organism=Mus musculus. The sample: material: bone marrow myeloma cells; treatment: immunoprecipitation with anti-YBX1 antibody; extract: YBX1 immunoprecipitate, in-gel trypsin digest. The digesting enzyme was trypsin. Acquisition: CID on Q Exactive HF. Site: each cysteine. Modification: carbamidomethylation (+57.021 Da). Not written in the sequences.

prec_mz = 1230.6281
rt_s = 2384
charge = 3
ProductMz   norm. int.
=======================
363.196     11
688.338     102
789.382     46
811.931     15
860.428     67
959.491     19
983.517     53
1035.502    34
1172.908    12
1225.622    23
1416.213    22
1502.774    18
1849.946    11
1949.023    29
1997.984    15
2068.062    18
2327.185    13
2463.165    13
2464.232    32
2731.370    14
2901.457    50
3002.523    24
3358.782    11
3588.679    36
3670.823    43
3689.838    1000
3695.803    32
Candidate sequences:
  IQLKPEQFSSYLTSPEVGFSSYELVATPNNTSR (confidence 0.60)
Ion assignments: 363.196 (y3) | 688.338 (y6) | 789.382 (y7) | 811.931 (b14++) | 860.428 (y8) | 959.491 (y9) | 2731.370 (b24) | 2901.457 (b26) | 3002.523 (b27) | 3689.838 (prec)